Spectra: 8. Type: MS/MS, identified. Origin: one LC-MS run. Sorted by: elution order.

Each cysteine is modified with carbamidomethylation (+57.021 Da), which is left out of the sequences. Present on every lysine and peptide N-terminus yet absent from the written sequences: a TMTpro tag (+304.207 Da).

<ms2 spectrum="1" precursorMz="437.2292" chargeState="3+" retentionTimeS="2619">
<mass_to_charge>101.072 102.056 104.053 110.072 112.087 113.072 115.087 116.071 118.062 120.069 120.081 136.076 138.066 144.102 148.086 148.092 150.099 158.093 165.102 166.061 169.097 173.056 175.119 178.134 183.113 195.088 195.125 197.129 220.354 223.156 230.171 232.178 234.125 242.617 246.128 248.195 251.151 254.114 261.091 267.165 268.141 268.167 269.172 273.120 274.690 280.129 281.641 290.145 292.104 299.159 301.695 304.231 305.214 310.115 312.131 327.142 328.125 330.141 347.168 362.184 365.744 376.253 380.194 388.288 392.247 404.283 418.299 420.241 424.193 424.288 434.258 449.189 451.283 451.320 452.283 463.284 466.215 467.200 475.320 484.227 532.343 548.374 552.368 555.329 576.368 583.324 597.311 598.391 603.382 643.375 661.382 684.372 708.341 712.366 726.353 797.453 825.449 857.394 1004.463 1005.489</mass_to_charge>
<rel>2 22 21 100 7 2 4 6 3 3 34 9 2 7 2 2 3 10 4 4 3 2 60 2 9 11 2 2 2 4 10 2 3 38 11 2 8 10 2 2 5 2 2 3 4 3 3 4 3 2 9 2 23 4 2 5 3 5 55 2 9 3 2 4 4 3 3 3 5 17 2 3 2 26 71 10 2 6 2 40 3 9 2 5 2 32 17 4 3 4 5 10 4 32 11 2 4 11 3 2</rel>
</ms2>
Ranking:
1) FMELHGDR selected as M+1 0.99
Order not fixed by the main ion series: none
Annotation: y1 175.119, y2 290.145, y3 347.168, y4 484.227, y4²⁺ 242.617, y5 597.311, y5²⁺ 299.159, y6 726.353, y7 857.394, b1 452.283, b2 583.324, b3 712.366, b4 825.449, y1-NH3 158.093, y2-NH3 273.120, y3-NH3 330.141, y4-H2O 466.215, y4-NH3 467.200, y6-H2O 708.341, a1 424.288, a2 555.329, a3 684.372, a4 797.453, int(GD) 173.056, int(HG) 195.088, int(LH-CO) 223.156, int(LH) 251.151, int(ME) 261.091, int(HGD) 310.115, int(ELH-H2O) 362.184, int(ELH) 380.194, immonium E 102.056, immonium M 104.053, immonium H 110.072, immonium R-NH3 112.087, immonium F 120.081, tag ion 305.214

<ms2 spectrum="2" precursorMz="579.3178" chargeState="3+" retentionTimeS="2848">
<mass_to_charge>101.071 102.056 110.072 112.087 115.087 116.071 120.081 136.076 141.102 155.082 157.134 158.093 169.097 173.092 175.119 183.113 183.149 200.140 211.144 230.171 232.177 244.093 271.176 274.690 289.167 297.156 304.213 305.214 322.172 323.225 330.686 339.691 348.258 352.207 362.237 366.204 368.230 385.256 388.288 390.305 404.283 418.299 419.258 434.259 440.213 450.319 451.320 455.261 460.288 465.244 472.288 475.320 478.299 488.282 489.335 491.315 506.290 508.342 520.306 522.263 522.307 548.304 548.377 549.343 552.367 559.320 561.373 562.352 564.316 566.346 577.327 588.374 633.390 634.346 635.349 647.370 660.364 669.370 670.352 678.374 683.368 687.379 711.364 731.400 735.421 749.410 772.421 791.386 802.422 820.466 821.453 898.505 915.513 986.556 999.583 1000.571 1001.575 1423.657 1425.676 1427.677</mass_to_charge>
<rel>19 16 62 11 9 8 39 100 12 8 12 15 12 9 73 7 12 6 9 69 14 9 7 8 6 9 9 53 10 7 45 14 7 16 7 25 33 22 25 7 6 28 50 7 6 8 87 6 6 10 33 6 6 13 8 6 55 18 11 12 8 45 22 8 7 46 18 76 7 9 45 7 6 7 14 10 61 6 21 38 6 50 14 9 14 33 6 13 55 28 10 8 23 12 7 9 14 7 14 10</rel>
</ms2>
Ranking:
1) NSATAALDQSSPLR selected as M+1 0.99
Order not fixed by the main ion series: A6-D8, P12-L13
Annotation: y1 175.119, y3 385.256, y4 472.288, y5 559.320, y6 687.379, b1 419.258, b2 506.290, b3 577.327, b4 678.374, b5 749.410, y1-NH3 158.093, y2-NH3 271.176, y3-NH3 368.230, y4-NH3 455.261, y6-H2O 669.370, y6-NH3 670.352, b2-H2O 488.282, b4-H2O 660.364, b5-H2O 731.400, a2 478.299, immonium Q 101.071, immonium R-NH3 112.087, tag ion 305.214

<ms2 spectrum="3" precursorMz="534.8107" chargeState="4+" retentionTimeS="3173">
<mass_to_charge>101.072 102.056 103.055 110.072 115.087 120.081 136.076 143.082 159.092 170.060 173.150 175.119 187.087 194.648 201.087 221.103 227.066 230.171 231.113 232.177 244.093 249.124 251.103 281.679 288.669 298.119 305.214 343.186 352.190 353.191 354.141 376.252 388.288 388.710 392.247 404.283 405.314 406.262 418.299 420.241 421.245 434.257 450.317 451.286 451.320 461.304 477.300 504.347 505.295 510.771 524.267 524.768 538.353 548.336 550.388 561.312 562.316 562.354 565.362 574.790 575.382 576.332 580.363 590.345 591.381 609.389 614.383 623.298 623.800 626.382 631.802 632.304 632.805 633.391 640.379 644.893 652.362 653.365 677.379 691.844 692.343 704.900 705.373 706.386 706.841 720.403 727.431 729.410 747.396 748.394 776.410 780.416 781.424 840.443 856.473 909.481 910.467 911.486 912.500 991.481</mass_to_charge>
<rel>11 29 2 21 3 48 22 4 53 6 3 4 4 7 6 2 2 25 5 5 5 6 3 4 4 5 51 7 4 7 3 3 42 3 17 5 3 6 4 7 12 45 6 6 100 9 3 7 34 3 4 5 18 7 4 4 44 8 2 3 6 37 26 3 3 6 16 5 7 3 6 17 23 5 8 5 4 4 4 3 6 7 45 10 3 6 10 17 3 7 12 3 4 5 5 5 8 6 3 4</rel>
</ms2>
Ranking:
1) EAAEAAKEFEK selected as M+1 0.99
Order not fixed by the main ion series: none
Annotation: y1 451.320, y2 580.363, y3 727.431, y4 856.473, y5²⁺ 644.893, b1 434.257, b2 505.295, b3 576.332, b4 705.373, b5 776.410, b7²⁺ 640.379, b8²⁺ 704.900, y2-H2O 562.354, y2-H2O²⁺ 281.679, a1 406.262, a2 477.300, a3 548.336, a4 677.379, int(AAK) 575.382, int(AKE) 633.391, immonium E 102.056, immonium F 120.081, tag ion 305.214

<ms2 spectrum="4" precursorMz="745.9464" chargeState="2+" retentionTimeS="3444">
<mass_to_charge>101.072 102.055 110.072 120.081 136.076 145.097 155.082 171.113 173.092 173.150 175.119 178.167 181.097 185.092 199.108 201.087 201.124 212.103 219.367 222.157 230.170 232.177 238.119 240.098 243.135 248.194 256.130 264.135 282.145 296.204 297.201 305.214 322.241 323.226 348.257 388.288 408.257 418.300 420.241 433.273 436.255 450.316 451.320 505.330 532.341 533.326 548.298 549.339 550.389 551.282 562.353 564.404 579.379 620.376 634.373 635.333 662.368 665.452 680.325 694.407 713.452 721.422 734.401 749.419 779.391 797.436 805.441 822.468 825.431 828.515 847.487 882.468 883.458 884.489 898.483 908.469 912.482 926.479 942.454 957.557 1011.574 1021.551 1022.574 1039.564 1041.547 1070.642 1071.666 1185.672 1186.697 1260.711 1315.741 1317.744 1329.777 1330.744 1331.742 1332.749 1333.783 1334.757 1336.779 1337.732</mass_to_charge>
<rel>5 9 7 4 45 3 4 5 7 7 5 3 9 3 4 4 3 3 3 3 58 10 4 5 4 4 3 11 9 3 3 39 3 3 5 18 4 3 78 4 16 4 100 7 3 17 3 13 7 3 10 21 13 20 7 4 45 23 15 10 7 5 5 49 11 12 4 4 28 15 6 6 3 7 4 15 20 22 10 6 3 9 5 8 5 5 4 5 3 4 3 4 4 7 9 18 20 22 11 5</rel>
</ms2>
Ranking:
1) DIEYTIK selected as M+1 0.99
Order not fixed by the main ion series: none
Annotation: y1 451.320, y2 564.404, y3 665.452, y4 828.515, y5 957.557, y6 1070.642, b1 420.241, b2 533.326, b3 662.368, b4 825.431, b5 926.479, b6 1039.564, b5-H2O 908.469, b6-H2O 1021.551, a2 505.330, a3 634.373, a4 797.436, a5 898.483, a6 1011.574, immonium E 102.055, immonium Y 136.076, tag ion 305.214

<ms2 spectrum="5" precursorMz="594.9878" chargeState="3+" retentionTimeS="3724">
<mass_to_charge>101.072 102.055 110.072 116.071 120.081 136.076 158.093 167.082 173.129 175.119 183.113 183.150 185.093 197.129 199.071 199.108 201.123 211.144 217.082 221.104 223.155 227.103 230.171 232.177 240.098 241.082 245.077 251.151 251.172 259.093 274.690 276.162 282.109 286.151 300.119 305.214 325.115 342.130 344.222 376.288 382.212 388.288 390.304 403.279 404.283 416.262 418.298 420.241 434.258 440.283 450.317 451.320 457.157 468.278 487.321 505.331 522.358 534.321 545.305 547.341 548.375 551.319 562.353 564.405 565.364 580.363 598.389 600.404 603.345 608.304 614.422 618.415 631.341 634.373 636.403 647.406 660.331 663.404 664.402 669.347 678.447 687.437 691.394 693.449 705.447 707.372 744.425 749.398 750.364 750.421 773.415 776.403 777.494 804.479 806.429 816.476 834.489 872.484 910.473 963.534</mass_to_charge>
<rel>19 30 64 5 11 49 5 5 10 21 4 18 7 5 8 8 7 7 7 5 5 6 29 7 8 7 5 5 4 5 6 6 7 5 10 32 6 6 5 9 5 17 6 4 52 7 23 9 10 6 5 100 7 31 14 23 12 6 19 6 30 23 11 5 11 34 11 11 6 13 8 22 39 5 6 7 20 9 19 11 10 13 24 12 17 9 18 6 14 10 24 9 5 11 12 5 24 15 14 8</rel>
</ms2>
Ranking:
1) YYLQHLDELQR selected as M+1 0.99
Order not fixed by the main ion series: L9-Q10
Annotation: y1 175.119, y3 416.262, y4 545.305, y5 660.331, y6 773.415, y7 910.473, b1 468.278, b2 631.341, b3 744.425, b4 872.484, y1-NH3 158.093, y2-NH3 286.151, a1 440.283, a2 603.345, immonium Q 101.072, immonium E 102.055, immonium H 110.072, immonium Y 136.076, tag ion 305.214

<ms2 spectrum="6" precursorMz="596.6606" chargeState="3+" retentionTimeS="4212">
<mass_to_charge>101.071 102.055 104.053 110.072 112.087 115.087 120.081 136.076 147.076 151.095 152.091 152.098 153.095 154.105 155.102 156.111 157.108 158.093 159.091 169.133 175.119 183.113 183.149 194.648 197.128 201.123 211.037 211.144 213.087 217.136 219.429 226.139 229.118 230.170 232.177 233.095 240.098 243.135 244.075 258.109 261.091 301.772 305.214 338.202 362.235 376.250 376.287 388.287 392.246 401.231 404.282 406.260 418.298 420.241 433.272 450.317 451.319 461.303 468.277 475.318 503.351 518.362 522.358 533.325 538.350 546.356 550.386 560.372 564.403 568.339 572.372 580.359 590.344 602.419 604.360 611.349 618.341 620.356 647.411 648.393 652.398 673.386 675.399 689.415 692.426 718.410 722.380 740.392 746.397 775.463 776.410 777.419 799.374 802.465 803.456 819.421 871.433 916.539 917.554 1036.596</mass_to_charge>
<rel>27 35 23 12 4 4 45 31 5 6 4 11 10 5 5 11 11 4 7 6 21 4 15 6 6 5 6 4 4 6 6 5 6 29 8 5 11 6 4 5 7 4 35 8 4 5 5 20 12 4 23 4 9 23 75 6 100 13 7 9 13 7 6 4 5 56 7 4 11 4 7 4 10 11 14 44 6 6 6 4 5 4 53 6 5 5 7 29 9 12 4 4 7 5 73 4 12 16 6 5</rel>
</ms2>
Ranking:
1) QIEQLMECK selected as M+1 0.99
Order not fixed by the main ion series: none
Annotation: y1 451.319, y2 611.349, y3 740.392, y4 871.433, b1 433.272, b2 546.356, b3 675.399, b4 803.456, b5 916.539, y3-H2O 722.380, a2 518.362, a4 775.463, immonium Q 101.071, immonium E 102.055, immonium M 104.053, tag ion 305.214

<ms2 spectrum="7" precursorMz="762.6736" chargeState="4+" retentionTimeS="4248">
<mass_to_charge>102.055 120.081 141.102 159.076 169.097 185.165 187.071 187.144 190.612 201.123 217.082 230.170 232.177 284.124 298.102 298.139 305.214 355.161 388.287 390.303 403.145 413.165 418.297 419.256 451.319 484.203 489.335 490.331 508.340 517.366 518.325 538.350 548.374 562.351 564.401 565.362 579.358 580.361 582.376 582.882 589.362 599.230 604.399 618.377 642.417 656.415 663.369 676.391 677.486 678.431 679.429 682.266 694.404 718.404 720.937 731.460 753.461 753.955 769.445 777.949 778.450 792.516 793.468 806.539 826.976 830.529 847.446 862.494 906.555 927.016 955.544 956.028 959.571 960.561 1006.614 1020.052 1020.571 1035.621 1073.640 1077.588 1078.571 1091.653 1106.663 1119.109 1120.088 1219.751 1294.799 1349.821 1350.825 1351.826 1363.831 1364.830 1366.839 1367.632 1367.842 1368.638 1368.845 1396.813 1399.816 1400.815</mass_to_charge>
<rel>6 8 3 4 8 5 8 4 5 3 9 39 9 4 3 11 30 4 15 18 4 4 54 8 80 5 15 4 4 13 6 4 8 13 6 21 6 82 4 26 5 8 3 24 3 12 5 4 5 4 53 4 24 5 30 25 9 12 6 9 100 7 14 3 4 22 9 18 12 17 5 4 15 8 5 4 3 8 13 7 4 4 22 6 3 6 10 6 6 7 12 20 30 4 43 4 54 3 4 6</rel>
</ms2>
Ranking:
1) LVSQKFEDPAEGEDTLVEK selected as M+1 0.99
Order not fixed by the main ion series: Q4-K5, G12-E13, D14-T15
Annotation: y1 451.319, y2 580.361, y3 679.429, y4 792.516, b1 418.297, b2 517.366, b3 604.399, b5²⁺ 582.882, b6²⁺ 656.415, b7²⁺ 720.937, b8²⁺ 778.450, b9²⁺ 826.976, b10²⁺ 862.494, b11²⁺ 927.016, b13²⁺ 1020.052, y2-H2O 562.351, b6-NH3 1294.799, b8-H2O²⁺ 769.445, a1 390.303, int(PA-CO) 141.102, int(EG-CO) 159.076, int(PA) 169.097, int(EG) 187.071, int(DT) 217.082, int(DPA) 284.124, int(PAE) 298.139, int(PAEG) 355.161, int(GEDT) 403.145, int(EDPA) 413.165, int(PAEGE) 484.203, int(PAEGED) 599.230, immonium E 102.055, immonium F 120.081, tag ion 305.214

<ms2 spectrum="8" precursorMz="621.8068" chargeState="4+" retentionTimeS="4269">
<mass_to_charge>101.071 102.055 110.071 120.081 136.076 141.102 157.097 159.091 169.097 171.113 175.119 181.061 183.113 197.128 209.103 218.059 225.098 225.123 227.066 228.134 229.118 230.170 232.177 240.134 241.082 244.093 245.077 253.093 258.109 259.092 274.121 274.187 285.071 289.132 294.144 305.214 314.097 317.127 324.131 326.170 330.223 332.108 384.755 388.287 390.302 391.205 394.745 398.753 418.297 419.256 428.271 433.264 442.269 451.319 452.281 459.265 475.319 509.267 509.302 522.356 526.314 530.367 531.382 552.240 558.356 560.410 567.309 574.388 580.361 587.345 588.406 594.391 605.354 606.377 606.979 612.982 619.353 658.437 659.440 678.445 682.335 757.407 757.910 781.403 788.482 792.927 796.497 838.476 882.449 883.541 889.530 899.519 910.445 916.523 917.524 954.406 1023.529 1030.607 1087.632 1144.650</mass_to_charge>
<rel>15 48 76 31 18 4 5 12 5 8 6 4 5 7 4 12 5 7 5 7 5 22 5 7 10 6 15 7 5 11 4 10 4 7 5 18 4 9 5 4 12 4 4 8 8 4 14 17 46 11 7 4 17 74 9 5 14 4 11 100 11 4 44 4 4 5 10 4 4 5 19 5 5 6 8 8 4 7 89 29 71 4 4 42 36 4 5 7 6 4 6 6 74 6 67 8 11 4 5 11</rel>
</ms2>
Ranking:
1) IGIAHSPAWFEAHDLADSQD 0.99
Order not fixed by the main ion series: P7-A8, F10-E11, H13-D14, L15-D20
Annotation: b1 418.297, b2 475.319, b3 588.406, b4 659.440, b5 796.497, b5²⁺ 398.753, b6²⁺ 442.269, b8²⁺ 526.314, b9²⁺ 619.353, b11²⁺ 757.407, b12²⁺ 792.927, b14³⁺ 612.982, y2-H2O 244.093, y2-NH3 245.077, y3-NH3 332.108, b6-H2O²⁺ 433.264, a1 390.302, a3 560.410, int(AHD) 324.131, immonium Q 101.071, immonium E 102.055, immonium H 110.071, immonium F 120.081, immonium W 159.091, tag ion 305.214, b11²⁺+i 757.910

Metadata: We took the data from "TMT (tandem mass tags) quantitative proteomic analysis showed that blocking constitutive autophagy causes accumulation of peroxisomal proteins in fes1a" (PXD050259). The sample was taken from Arabidopsis thaliana. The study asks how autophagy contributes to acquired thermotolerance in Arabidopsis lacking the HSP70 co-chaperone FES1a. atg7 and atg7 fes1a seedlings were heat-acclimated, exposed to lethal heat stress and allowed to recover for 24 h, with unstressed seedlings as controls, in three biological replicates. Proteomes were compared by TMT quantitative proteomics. Conditions of this sample: material: seedlings; medium: MS solid medium. Protein cleavage by trypsin. Mass spectrometer: Q Exactive HF. Fragmentation method: HCD.